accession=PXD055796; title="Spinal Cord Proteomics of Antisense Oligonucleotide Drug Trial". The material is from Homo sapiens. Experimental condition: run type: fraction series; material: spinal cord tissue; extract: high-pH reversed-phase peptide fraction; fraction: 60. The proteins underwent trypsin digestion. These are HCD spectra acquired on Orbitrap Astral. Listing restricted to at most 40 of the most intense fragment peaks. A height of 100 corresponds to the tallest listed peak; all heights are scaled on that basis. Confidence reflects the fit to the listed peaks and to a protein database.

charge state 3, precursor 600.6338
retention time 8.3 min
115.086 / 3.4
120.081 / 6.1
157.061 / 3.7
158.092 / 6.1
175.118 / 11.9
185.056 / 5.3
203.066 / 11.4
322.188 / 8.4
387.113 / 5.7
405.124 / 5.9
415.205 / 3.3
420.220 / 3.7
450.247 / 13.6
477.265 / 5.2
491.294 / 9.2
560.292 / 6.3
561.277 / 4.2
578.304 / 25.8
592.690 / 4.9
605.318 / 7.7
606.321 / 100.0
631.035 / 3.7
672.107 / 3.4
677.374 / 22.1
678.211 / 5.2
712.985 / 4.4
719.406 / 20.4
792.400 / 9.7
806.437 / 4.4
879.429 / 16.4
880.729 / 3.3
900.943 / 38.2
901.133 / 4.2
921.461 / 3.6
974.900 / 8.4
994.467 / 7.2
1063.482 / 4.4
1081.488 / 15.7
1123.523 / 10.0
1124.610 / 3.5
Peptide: [TMTpro]-WDISDSDVQQFR - 99%
Calculated mass: 1798.8811 Da | Mass error: -0.8 ppm | Share of listed intensity explained: 75% | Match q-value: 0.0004 | Precursor neutral mass: 1798.880 Da | Residues whose order the peaks leave open: none
Fragment matches: 606.321 [b2+], 578.304 [y4+], 677.374 [y5+], 719.406 [b3+], 879.429 [y7+], 1081.488 [y9+], 450.247 [y3+], 175.118 [y1+], 203.066 [internal SD], 1123.523 [b7+], 792.400 [y6+], 491.294 [b1+], 322.188 [y2+], 994.467 [y8+], 560.292 [y4-H2O+], 158.092 [y1-NH3+], 120.081 [imm F], 405.124 [internal SDSD], 185.056 [internal SD-H2O], 1063.482 [y9-H2O+], 806.437 [b4+], 561.277 [y4-NH3+], 921.461 [b5+]